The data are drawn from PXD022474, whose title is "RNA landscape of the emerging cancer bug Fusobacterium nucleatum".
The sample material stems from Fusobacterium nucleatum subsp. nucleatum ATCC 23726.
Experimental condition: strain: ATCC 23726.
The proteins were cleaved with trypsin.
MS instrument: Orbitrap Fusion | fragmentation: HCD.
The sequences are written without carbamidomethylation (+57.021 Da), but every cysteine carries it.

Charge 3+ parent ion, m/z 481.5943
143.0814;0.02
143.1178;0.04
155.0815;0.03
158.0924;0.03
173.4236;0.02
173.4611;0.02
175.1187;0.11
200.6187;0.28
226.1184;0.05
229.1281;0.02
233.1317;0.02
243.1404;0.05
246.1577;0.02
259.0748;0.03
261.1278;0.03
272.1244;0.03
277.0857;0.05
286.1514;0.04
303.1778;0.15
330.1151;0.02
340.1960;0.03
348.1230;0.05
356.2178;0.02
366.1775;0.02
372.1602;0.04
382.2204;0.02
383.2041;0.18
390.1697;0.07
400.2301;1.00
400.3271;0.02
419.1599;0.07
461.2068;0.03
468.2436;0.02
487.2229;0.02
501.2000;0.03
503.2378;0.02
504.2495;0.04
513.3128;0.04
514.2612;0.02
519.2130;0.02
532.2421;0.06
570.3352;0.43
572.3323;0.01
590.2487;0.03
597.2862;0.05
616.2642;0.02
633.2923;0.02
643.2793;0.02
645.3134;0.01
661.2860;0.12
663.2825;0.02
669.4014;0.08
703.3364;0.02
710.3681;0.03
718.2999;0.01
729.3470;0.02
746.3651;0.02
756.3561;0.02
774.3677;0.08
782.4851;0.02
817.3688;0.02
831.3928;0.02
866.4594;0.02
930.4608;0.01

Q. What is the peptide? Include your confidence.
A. AAEM[Oxidation]LELVGIPGAR 0.99

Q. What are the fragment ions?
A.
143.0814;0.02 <b2>
143.1178;0.04 <n/a>
155.0815;0.03 <int PG>
158.0924;0.03 <y1-NH3>
173.4236;0.02 <n/a>
173.4611;0.02 <n/a>
175.1187;0.11 <y1>
200.6187;0.28 <y4++>
226.1184;0.05 <int PGA>
229.1281;0.02 <y2-NH3>
233.1317;0.02 <int M[Oxidation]L-CO>
243.1404;0.05 <n/a>
246.1577;0.02 <y2>
259.0748;0.03 <int EM[Oxidation]-H2O>
261.1278;0.03 <int M[Oxidation]L>
272.1244;0.03 <b3>
277.0857;0.05 <int EM[Oxidation]>
286.1514;0.04 <y3-NH3>
303.1778;0.15 <y3>
330.1151;0.02 <n/a>
340.1960;0.03 <n/a>
348.1230;0.05 <int AEM[Oxidation]>
356.2178;0.02 <int LEL>
366.1775;0.02 <n/a>
372.1602;0.04 <int EM[Oxidation]L-H2O>
382.2204;0.02 <y4-H2O>
383.2041;0.18 <y4-NH3>
390.1697;0.07 <int EM[Oxidation]L>
400.2301;1.00 <y4>
400.3271;0.02 <n/a>
419.1599;0.07 <b4>
461.2068;0.03 <int AEM[Oxidation]L>
468.2436;0.02 <b5-CH4SO>
487.2229;0.02 <n/a>
501.2000;0.03 <n/a>
503.2378;0.02 <n/a>
504.2495;0.04 <a5>
513.3128;0.04 <y5>
514.2612;0.02 <n/a>
519.2130;0.02 <int EM[Oxidation]LE>
532.2421;0.06 <b5>
570.3352;0.43 <y6>
572.3323;0.01 <n/a>
590.2487;0.03 <n/a>
597.2862;0.05 <b6-CH4SO>
616.2642;0.02 <n/a>
633.2923;0.02 <a6>
643.2793;0.02 <b6-H2O>
645.3134;0.01 <n/a>
661.2860;0.12 <b6>
663.2825;0.02 <n/a>
669.4014;0.08 <y7>
703.3364;0.02 <n/a>
710.3681;0.03 <b7-CH4SO>
718.2999;0.01 <n/a>
729.3470;0.02 <n/a>
746.3651;0.02 <n/a>
756.3561;0.02 <b7-H2O>
774.3677;0.08 <b7>
782.4851;0.02 <y8>
817.3688;0.02 <n/a>
831.3928;0.02 <n/a>
866.4594;0.02 <b9-CH4SO>
930.4608;0.01 <b9>